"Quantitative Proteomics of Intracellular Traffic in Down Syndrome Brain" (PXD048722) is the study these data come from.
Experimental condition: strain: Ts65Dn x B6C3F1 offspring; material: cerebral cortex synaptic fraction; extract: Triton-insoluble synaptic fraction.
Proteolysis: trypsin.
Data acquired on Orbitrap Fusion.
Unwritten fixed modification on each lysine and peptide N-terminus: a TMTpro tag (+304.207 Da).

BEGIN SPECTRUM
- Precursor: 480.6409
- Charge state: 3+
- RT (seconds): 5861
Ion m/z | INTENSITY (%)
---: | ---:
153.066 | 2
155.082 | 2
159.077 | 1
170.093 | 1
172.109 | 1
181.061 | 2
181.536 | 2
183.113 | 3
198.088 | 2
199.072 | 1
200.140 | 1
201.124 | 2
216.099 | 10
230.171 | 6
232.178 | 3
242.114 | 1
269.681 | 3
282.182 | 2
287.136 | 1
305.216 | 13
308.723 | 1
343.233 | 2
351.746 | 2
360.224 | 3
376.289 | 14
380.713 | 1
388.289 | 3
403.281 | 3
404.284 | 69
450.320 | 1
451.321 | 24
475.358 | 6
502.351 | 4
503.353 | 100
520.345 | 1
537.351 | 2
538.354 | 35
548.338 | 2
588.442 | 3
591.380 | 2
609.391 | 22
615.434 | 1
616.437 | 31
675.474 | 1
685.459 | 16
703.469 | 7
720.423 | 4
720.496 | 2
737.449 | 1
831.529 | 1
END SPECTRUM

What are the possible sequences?
#1 VVLSQASK (prob. 99%)

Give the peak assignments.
{"b(2)": 503.353, "b(1)": 404.284, "y(2)": 538.354, "b(3)": 616.437, "y(1)": 451.321, "y(3)": 609.391, "b(4)-H2O": 685.459, "a(1)": 376.289, "cleaved tag": 305.216, "int SQ": 216.099, "b(4)": 703.469, "a(2)": 475.358, "y(4)-NH3": 720.423, "y(4)-H2O^2+": 360.224, "int LS-H2O": 183.113, "y(2)^2+": 269.681, "a(3)": 588.442, "y(3)-H2O": 591.380, "int LS": 201.124, "int SQ-H2O": 198.088, "int SQA": 287.136, "b(5)": 831.529, "a(4)": 675.474, "y(4)": 737.449, "y(2)-H2O": 520.345, "int AS": 159.077}

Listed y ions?
y1, y2, y3 and y4.

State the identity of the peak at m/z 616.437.
For m/z 616.437, the assignment is b(3): the first 3 residues (VVL), charge 1+.

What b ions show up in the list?
b1, b2, b3, b4 and b5.